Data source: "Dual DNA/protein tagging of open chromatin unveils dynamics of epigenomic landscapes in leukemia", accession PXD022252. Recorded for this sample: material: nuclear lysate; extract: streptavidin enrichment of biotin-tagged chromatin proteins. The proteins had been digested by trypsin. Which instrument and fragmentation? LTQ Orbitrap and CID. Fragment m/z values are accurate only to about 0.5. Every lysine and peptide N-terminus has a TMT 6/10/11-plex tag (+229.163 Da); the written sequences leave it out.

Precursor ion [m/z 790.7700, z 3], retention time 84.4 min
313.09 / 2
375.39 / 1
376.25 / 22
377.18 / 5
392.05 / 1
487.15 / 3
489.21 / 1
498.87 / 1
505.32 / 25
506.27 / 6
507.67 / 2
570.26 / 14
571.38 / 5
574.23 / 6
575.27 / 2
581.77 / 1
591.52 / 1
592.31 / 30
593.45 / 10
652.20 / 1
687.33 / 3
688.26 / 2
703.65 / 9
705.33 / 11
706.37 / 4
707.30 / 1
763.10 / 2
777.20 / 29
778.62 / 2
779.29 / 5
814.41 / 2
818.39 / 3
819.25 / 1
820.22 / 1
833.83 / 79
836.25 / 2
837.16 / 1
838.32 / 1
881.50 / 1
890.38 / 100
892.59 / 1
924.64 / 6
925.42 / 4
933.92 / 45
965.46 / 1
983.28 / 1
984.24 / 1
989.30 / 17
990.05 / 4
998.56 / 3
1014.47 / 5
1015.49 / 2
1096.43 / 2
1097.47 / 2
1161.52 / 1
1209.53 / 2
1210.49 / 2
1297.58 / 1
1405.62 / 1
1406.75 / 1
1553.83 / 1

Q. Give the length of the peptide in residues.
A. The peptide is 17 residues long.

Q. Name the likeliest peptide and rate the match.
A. GPSVPFSIFDEFLLSEK (confident, 99%)

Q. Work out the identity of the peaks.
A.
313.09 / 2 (?)
375.39 / 1 (?)
376.25 / 22 (y1)
377.18 / 5 (y1 M+1)
392.05 / 1 (?)
487.15 / 3 (y2-H2O)
489.21 / 1 (?)
498.87 / 1 (?)
505.32 / 25 (y2)
506.27 / 6 (y2 M+1)
507.67 / 2 (b8++)
570.26 / 14 (b4)
571.38 / 5 (b4 M+1)
574.23 / 6 (y3-H2O)
575.27 / 2 (?)
581.77 / 1 (?)
591.52 / 1 (?)
592.31 / 30 (y3)
593.45 / 10 (y3 M+1)
652.20 / 1 (?)
687.33 / 3 (y4-H2O)
688.26 / 2 (y4-H2O M+1)
703.65 / 9 (b11++)
705.33 / 11 (y4)
706.37 / 4 (y4 M+1)
707.30 / 1 (?)
763.10 / 2 (?)
777.20 / 29 (b12++)
778.62 / 2 (?)
779.29 / 5 (y11++)
814.41 / 2 (?)
818.39 / 3 (y5)
819.25 / 1 (y5 M+1)
820.22 / 1 (?)
833.83 / 79 (b13++)
836.25 / 2 (?)
837.16 / 1 (?)
838.32 / 1 (?)
881.50 / 1 (?)
890.38 / 100 (b14++)
892.59 / 1 (?)
924.64 / 6 (b15-H2O++)
925.42 / 4 (?)
933.92 / 45 (b15++)
965.46 / 1 (?)
983.28 / 1 (?)
984.24 / 1 (?)
989.30 / 17 (b16-H2O++ or b16-NH3++)
990.05 / 4 (?)
998.56 / 3 (?)
1014.47 / 5 (b8)
1015.49 / 2 (b8 M+1)
1096.43 / 2 (?)
1097.47 / 2 (?)
1161.52 / 1 (?)
1209.53 / 2 (?)
1210.49 / 2 (?)
1297.58 / 1 (?)
1405.62 / 1 (b11)
1406.75 / 1 (b11 M+1)
1553.83 / 1 (?)

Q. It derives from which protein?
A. Mitotic checkpoint serine/threonine-protein kinase BUB1 beta (BUB1B, O60566), residues 523 to 539.

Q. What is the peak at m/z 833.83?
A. At m/z 833.83: b13++, corresponding to the first 13 residues (GPSVPFSIFDEFL), charge 2+.

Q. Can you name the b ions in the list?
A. b4, b8, b11, b12, b13, b14 and b15.